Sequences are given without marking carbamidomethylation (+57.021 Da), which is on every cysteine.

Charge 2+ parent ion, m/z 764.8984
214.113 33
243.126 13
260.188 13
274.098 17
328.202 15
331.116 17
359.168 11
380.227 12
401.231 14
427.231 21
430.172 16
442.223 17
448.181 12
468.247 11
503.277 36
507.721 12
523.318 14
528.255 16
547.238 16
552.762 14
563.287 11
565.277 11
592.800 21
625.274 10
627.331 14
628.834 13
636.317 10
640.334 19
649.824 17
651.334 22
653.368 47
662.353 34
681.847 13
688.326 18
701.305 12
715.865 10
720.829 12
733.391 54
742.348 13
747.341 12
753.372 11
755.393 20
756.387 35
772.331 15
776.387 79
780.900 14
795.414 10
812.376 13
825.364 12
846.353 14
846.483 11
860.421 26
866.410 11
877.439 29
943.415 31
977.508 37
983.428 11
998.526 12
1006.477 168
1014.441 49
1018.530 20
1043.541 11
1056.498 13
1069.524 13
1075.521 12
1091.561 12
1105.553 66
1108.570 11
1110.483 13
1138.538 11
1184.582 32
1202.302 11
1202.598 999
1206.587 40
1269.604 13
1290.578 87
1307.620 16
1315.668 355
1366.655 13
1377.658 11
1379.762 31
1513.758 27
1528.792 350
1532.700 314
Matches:
1) VNLPVETSWQDLK (99%)
Monoisotopic mass: 1527.7933 Da
Error: -7.2 ppm
Taxon: Periconia digitata
Measured neutral mass: 1527.782 Da
Termini: one end was not made by the enzyme
Fragment ions: y4+ at 503.277 | y6+ at 776.387 | y7+ at 877.439 | y8+ at 1006.477 | y9+ at 1105.553 | y10+ at 1202.598 | y11+ at 1315.668 | b2+ at 214.113 | b5+ at 523.318 | b11+ at 1269.604 | y7-NH3+ at 860.421 | y10-H2O+ at 1184.582 | y10-H2O++ at 592.800 | y11-NH3++ at 649.824 | precursor-NH3++ at 756.387 | precursor+ at 1528.792 | internal WQD at 430.172

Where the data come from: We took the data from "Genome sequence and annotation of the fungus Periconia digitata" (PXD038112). Organism(s): Periconia digitata. Sample details: strain: Y3 (CNCM I-4278); material: mycelium. The peptides come from proteins digested with trypsin. Mass spectrometer: timsTOF Pro.